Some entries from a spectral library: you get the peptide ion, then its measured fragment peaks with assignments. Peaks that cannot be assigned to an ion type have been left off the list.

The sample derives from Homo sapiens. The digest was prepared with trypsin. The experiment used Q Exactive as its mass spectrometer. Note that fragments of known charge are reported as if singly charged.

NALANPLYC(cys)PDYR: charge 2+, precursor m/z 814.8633
* 1145.468[100] = y8
* 1259.508[45] = y9
* 299.170[43] = b3
* 338.181[35] = y2
* 1330.551[30] = y10
* 186.086[23] = b2
* 935.325[17] = y6
* 550.260[14] = y4
* 772.275[11] = y5
* 158.091[6] = a2
* 282.142[5] = b3-NH3
* 370.205[5] = b4
* 271.175[4] = a3
Estimated probability: 90%

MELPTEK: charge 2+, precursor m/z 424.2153
* 474.254[100] = y4
* 587.338[73] = y5
* 233.095[60] = a2
* 261.089[60] = b2
* 716.383[53] = y6
* 698.372[18] = y6-H2O
* 456.243[16] = y4-H2O
* 276.154[15] = y2
* 258.144[12] = y2-H2O
* 377.202[12] = y3
* 310.139[10] = int. PTE-H2O
* 328.149[10] = int. PTE
* 147.112[10] = y1
* 569.333[8] = y5-H2O
* 181.096[4] = int. PT-H2O
* 237.630[3] = y4^2+
* 211.143[3] = int. LP
* 359.191[3] = y3-H2O
* 171.112[3] = int. PT-CO
* 374.175[3] = b3
* 199.107[3] = int. PT
Estimated probability: 99%

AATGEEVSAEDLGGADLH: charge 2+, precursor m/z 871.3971
* 1084.484[100] = y11
* 1183.555[58] = y12
* 569.262[42] = y6
* 997.459[29] = y10
* 1312.593[26] = y13
* 156.076[25] = y1
* 797.375[24] = y8
* 926.422[23] = y9
* 269.159[21] = y2
* 559.234[18] = b6
* 682.349[17] = y7
* 541.227[17] = b6-H2O
* 512.245[9] = y5
* 316.112[9] = int. GEE
* 1498.656[8] = y15
* 159.075[8] = int. TG
* 658.301[7] = b7
* 417.158[7] = int. TGEE
* 288.117[7] = int. TGE
* 343.161[7] = int. DLGG
* 412.181[7] = b5-H2O
* 430.192[7] = b5
* 283.137[6] = b4-H2O
Estimated probability: 99%

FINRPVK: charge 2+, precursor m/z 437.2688
* 613.376[100] = y5
* 873.527[70] = precursor
* 233.164[46] = a2
* 726.462[41] = y6
* 596.353[18] = y5-NH3
* 147.113[15] = y1
* 261.159[7] = b2
* 531.303[7] = b4
* 343.234[7] = y3
* 271.150[3] = int. NR
* 499.335[3] = y4
* 314.681[3] = b5^2+
Estimated probability: 99%